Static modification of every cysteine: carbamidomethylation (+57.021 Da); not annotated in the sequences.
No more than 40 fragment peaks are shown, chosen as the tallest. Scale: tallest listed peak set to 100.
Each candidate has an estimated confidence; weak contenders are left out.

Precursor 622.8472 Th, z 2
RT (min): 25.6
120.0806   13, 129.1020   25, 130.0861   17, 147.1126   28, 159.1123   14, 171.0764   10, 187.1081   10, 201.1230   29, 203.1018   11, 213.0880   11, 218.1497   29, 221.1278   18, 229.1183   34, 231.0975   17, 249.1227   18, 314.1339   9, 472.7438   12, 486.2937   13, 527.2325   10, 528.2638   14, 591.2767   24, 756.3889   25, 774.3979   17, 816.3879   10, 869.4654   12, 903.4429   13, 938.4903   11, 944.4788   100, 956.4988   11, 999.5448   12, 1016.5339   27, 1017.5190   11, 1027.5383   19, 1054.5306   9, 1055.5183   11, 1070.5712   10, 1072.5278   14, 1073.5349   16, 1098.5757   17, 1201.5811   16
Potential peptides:
- LREIEDLSAAK (0.99)
PTMs: none; Calculated monoisotopic mass: 1243.6772 Da; Mass error: +2.1 ppm; Matched intensity: 32%; Species: Saccharomyces cerevisiae
Assigned peaks:
ion	m/z
y1	147.1126
y2	218.1497
b6	756.3889
b7	869.4654
b8	956.4988
b9	1027.5383
b10	1098.5757
y1-H2O	129.1020
y1-NH3	130.0861
y2-NH3	201.1230
b8-H2O	938.4903
a9	999.5448

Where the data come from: Sample origin: Saccharomyces cerevisiae. Proteolysis was carried out with trypsin.